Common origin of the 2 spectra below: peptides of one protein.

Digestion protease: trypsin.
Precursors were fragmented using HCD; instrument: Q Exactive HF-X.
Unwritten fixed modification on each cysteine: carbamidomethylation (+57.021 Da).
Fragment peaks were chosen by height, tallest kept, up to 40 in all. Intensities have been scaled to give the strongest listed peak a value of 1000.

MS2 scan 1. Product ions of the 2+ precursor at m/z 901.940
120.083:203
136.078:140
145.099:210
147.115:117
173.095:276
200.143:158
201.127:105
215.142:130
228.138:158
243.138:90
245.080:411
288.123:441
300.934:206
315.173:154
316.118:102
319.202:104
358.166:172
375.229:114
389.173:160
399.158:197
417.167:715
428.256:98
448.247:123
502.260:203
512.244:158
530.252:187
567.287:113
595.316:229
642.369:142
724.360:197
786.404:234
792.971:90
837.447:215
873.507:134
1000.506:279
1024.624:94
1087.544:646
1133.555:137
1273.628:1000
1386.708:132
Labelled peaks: imm(F) (120.083); imm(Y) (136.078); a2 (145.099); y1 (147.115); b2 (173.095); y2-H2O (200.143); y2-NH3 (201.127); internal-EI-CO (215.142); internal-EI (243.138); internal-DE (245.080); b3 (288.123); internal-ADE (316.118); y3 (319.202); internal-DEI (358.166); a4 (389.173); b4-H2O (399.158); b4 (417.167); y4 (448.247); a5 (502.260); b5-H2O (512.244); b5 (530.252); y5 (595.316); y6 (724.360); y7 (837.447); y8 (1000.506); y9 (1087.544); y10 (1273.628); y11 (1386.708)
What it could be: {"TADEIWSYLEFETAK": "near certain"}

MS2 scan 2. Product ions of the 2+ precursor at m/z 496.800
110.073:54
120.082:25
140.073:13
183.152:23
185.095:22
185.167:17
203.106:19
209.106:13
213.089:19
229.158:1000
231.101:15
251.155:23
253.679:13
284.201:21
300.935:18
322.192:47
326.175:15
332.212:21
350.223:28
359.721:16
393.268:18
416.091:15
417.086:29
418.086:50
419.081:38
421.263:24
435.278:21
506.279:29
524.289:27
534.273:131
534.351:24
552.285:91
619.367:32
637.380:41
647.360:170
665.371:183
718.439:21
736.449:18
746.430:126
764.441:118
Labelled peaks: imm(H) (110.073); a2 (203.106); internal-AH (209.106); b2-H2O (213.089); y2 (229.158); b2 (231.101); internal-HL (251.155); internal-IAH (322.192); b3-H2O (326.175); internal-HLV (350.223); internal-AHLV (421.263); internal-IAHL (435.278); a5 (524.289); b5-H2O (534.273); b5 (552.285); a6 (637.380); b6-H2O (647.360); b6 (665.371); a7 (736.449); b7-H2O (746.430); b7 (764.441)
What it could be: {"ETIAHLVPL": "near certain"}

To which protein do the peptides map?
Isoleucine--tRNA ligase (ileS, A0A1D2JR27, Brochothrix thermosphacta).

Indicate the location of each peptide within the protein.
ETIAHLVPL (476-484), TADEIWSYLEFETAK (761-775).

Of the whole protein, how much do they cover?
They account for 24 of the protein's 926 residues (3%).